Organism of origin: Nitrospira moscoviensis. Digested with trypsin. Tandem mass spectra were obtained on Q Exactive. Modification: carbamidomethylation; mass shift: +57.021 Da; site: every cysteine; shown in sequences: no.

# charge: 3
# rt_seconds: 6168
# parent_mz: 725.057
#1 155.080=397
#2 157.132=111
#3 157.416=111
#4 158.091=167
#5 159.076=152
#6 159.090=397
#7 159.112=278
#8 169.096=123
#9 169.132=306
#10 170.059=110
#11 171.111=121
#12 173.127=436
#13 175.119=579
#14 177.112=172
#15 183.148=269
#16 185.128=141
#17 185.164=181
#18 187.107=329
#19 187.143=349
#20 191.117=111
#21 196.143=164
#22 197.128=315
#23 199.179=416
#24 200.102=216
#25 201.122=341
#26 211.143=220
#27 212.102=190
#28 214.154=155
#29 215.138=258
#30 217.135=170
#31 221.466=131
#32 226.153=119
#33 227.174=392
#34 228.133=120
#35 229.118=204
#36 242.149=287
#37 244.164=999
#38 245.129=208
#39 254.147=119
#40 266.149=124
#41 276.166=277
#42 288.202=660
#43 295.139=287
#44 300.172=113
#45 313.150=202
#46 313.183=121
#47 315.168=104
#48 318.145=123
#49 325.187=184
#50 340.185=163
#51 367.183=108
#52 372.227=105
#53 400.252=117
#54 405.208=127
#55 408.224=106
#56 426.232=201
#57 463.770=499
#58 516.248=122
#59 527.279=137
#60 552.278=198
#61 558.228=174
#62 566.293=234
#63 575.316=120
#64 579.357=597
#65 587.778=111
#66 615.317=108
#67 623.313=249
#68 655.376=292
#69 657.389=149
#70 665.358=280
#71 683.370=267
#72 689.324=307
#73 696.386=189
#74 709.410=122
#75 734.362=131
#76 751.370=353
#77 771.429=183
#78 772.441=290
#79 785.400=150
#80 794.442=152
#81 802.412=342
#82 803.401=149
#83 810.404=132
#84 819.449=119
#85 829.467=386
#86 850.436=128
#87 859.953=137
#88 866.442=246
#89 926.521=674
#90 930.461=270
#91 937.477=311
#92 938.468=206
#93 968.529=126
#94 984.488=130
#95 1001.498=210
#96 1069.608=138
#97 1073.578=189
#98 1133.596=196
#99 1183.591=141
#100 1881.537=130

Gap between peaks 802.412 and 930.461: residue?
Measured gap 128.049 versus residue mass 128.059: a match to glutamine (Q).

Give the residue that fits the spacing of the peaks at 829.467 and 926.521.
gap=97.054; residue=proline (P); residue mass=97.053

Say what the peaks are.
200.102 b3, 212.102 internal PGG, 226.153 y2-H2O, 242.149 y5-H2O^2, 244.164 y2, 254.147 internal GVP, 313.150 internal PGGT, 313.183 internal LQA, 400.252 y4, 426.232 internal PGGTI, 463.770 y10^2, 527.279 internal PGGTIT, 558.228 b7-H2O, 689.324 b8, 772.441 y8, 802.412 b9, 829.467 y9, 926.521 y10, 930.461 b10, 984.488 b11-NH3, 1001.498 b11, 1073.578 y11

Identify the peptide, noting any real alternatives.
1. AGAGGFDLLQAVFPGGTITGVPK - 99%